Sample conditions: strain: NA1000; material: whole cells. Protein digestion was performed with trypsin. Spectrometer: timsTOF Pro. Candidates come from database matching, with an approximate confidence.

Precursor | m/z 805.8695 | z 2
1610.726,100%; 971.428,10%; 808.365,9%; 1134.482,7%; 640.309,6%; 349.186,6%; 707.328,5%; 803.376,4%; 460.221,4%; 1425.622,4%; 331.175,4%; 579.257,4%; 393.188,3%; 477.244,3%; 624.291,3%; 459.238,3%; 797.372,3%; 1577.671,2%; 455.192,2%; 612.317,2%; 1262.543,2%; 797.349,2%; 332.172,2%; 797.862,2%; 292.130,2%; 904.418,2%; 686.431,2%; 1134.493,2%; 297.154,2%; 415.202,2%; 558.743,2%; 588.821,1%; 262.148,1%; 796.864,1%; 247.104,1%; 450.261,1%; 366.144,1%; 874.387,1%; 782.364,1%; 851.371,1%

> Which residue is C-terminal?
R, arginine.

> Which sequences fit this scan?
#1 GKYQYYTQADMSR (0.99)

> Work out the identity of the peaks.
m/z 262.15: y2
m/z 331.18: b3-H2O
m/z 349.19: b3
m/z 393.19: y3
m/z 455.19: int. YQY
m/z 459.24: b4-H2O
m/z 460.22: b4-NH3
m/z 477.24: b4
m/z 558.74: y9-H2O++
m/z 579.26: y5
m/z 612.32: a5
m/z 640.31: b5
m/z 796.86: prec-H2O++
m/z 797.35: prec-NH3++
m/z 803.38: b6
m/z 808.37: y7
m/z 904.42: b7
m/z 971.43: y8
m/z 1134.49: y9
m/z 1262.54: y10
m/z 1425.62: y11
m/z 1610.73: prec